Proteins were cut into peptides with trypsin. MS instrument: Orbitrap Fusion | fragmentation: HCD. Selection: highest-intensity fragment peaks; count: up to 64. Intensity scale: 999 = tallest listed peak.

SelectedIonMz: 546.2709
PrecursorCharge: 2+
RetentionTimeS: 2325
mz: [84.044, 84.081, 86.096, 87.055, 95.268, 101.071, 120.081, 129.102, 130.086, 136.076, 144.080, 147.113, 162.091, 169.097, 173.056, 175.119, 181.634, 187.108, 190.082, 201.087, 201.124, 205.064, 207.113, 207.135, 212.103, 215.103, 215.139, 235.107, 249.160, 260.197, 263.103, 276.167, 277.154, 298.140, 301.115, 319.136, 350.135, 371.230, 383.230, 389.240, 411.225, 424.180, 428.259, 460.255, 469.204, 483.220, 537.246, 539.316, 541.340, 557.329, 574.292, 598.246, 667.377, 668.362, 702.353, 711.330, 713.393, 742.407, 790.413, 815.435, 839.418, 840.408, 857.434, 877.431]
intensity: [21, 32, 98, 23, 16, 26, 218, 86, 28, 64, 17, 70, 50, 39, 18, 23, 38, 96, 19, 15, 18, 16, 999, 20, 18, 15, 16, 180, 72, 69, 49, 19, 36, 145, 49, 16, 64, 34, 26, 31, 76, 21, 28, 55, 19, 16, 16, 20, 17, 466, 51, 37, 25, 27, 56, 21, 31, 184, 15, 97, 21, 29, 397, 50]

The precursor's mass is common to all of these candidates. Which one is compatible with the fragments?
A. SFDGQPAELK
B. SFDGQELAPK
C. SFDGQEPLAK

SFDGQPAELK, labeled A.

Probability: 0.99
What each peak is:
- 84.044: imm(E-18)
- 84.081: imm(K-17)
- 86.096: imm(L/I)
- 101.071: imm(Q)
- 120.081: imm(F)
- 129.102: y1-18
- 130.086: y1-17
- 147.113: y1
- 169.097: int PA
- 173.056: int DG
- 201.087: int AE
- 207.113: a2
- 235.107: b2
- 260.197: y2
- 263.103: int FD
- 298.140: int PAE
- 301.115: int DGQ
- 350.135: b3
- 371.230: y3-18
- 389.240: y3
- 411.225: int PAEL
- 539.316: y5-18
- 557.329: y5
- 667.377: y6-18
- 668.362: y6-17
- 742.407: y7
- 839.418: y8-18
- 840.408: y8-17
- 857.434: y8